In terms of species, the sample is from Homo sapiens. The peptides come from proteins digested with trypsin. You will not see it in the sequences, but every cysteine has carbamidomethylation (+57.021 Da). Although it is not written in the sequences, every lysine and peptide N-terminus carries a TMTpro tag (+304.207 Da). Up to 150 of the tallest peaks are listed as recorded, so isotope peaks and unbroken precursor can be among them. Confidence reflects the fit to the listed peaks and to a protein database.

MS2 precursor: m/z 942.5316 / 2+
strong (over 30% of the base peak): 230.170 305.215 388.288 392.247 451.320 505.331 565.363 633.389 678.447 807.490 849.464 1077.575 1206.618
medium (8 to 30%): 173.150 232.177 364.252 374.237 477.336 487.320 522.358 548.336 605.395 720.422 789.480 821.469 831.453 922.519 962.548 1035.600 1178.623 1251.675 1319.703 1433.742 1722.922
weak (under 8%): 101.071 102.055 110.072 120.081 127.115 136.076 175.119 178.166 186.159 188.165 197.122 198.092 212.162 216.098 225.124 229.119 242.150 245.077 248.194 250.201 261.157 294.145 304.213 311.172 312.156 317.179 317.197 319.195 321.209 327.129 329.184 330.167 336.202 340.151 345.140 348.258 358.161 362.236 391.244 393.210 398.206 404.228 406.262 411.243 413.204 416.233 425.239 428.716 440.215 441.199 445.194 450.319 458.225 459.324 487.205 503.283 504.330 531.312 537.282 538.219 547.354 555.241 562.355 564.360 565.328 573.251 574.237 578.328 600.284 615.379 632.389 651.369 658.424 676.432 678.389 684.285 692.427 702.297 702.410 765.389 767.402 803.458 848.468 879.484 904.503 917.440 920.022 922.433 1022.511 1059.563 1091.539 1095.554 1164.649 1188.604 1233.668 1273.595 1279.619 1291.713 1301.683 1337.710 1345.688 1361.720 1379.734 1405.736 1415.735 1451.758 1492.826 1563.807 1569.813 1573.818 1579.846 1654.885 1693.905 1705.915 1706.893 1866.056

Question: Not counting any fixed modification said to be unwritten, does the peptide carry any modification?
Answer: None to report.

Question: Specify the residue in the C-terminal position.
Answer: Lysine (K)

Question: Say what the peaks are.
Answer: 451.320 [y1 +K], 565.363 [y2 +N], 678.447 [y3 +I], 807.490 [y4 +E], 922.519 [y5 +D], 1035.600 [y6 +L], 1164.649 [y7 +E], 1251.675 [y8 +S], 1379.734 [y9 +Q], 1492.826 [y10 +L], 392.247 [b1 +S], 505.331 [b2 +L], 633.389 [b3 +Q], 720.422 [b4 +S], 849.464 [b5 +E], 962.548 [b6 +L], 1077.575 [b7 +D], 1206.618 [b8 +E], 1319.703 [b9 +I], 1433.742 [b10 +N], 547.354 [y2-H2O], 548.336 [y2-NH3], 789.480 [y4-H2O], 904.503 [y5-H2O], 1233.668 [y8-H2O], 1361.720 [y9-H2O], 487.320 [b2-H2O], 615.379 [b3-H2O], 702.410 [b4-H2O], 831.453 [b5-H2O], 1059.563 [b7-H2O], 1188.604 [b8-H2O], 1301.683 [b9-H2O], 1415.735 [b10-H2O], 364.252 [a1], 477.336 [a2], 605.395 [a3], 692.427 [a4], 821.469 [a5], 1178.623 [a8], 1291.713 [a9], 216.098 [QS internal], 229.119 [LD internal], 242.150 [LQ internal], 245.077 [DE internal], 311.172 [LQS-H2O internal], 312.156 [SEL-H2O internal], 327.129 [QSE-H2O internal], 329.184 [LQS internal], 330.167 [SEL internal], 340.151 [ELD-H2O internal], 345.140 [QSE internal], 358.161 [ELD internal], 445.194 [SELD internal], 458.225 [LQSE internal], 487.205 [ELDE internal], 101.071 [Imm-Q], 102.055 [Imm-E], 305.215 [whole tag]

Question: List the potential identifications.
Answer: SLQSELDEINK - very strong, 99%

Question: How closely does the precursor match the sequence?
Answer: The error is -0.6 ppm relative to the theoretical m/z of 942.5321.

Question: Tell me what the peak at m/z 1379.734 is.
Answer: The m/z 1379.734 peak is y9, meaning the last 9 residues (QSELDEINK), charge 1+.